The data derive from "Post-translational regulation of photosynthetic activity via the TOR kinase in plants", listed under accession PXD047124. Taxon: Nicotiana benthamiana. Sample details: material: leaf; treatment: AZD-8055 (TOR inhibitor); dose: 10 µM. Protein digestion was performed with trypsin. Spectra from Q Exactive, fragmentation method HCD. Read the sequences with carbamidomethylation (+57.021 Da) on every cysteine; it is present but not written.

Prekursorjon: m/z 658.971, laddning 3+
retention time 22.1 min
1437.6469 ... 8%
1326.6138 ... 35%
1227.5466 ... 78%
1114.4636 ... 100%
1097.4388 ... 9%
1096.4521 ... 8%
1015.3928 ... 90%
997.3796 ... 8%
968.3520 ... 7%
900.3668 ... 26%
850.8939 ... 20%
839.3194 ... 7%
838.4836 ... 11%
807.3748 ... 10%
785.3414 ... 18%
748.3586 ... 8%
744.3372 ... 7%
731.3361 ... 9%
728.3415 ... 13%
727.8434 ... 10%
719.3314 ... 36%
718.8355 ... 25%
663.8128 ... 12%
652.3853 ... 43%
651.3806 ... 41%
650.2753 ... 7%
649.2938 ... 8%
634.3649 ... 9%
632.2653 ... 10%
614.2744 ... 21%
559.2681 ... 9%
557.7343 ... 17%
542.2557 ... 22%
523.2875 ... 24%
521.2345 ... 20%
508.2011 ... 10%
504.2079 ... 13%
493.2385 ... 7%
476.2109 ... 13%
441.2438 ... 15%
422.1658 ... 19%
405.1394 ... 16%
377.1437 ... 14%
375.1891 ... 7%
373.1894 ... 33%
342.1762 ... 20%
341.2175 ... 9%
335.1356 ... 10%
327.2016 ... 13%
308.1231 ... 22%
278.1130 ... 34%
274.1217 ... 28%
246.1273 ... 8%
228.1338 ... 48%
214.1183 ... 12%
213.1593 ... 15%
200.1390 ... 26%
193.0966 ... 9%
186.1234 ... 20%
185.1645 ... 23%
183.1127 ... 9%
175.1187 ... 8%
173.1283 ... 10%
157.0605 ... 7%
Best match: SGYNVQVIVDDNEHEEK - secure
Monoisotopic mass: 1973.8967 Da; Share of listed intensity explained: 73%; Cleavages seen: 10 of 16; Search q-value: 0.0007; Measured neutral mass: 1973.891 Da; Order not shown by the fragments: S1-Y3, N12-E13, H14-K17
Ions assigned: internal VI-CO 185.16 | internal NV-CO 186.12 | internal VQ-CO 200.14 | internal VI 213.16 | internal NV 214.12 | internal VQ 228.13 | internal YN 278.11 | b3 308.12 | internal VQV 327.20 | internal GYN 335.14 | internal QVI 341.22 | internal NVQ 342.18 | b4-NH3 405.14 | b4 422.17 | internal NVQV 441.24 | a5 493.24 | b5-NH3 504.21 | y8^2+ 508.20 | b5 521.23 | y4 542.26 | y9^2+ 557.73 | y10^2+ 614.27 | b6-NH3 632.27 | b6 649.29 | y11^2+ 663.81 | y12-H2O^2+ 718.84 | y12-NH3^2+ 719.33 | y12^2+ 727.84 | y12^2+ M+1 728.34 | b7-NH3 731.34 | b7 748.36 | y6 785.34 | y7 900.37 | y8-H2O 997.38 | y8 1015.39 | y9-H2O 1096.45 | y9-NH3 1097.44 | y9 1114.46 | y10 1227.55 | y11 1326.61 | y12-NH3 1437.65